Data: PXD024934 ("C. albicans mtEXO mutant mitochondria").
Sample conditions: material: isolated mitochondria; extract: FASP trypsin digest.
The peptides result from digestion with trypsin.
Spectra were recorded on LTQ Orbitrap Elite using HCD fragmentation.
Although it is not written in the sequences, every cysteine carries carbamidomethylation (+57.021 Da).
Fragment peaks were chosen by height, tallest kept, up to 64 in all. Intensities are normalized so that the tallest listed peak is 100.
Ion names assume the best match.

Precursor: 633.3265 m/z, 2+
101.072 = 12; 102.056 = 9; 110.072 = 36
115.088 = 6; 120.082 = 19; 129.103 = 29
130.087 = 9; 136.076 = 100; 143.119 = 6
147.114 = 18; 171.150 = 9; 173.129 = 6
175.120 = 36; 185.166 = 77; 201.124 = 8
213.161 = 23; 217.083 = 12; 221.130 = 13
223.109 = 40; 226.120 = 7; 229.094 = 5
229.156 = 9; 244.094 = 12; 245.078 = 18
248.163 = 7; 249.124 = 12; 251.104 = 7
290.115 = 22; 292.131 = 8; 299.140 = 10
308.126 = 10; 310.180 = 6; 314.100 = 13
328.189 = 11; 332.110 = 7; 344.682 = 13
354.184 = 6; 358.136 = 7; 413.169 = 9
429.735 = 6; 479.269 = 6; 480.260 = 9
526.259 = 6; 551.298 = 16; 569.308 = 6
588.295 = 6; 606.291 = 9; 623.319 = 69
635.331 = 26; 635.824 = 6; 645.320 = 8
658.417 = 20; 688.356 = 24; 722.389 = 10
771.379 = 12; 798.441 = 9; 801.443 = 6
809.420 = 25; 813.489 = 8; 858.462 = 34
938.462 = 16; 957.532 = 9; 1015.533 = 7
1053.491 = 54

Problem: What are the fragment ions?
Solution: 175.120 y1 +R, 623.319 y5, 722.389 y6 +V, 809.420 y7 +S, 938.462 y8 +E, 1053.491 y9 +D, 213.161 b2 +LV, 328.189 b3 +D, 606.291 y5-NH3, 310.180 b3-H2O, 185.166 a2, 217.083 internal ES, 245.078 internal DE, 314.100 internal DES-H2O, 332.110 internal DES, 102.056 Imm-E, 136.076 Imm-Y

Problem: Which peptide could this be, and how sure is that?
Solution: LVDESVPYTSR
Conf.: 0.99

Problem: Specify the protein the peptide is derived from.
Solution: Protein RER1 (CAALFM_C703800WA, A0A1D8PRG8), residues 29 to 39.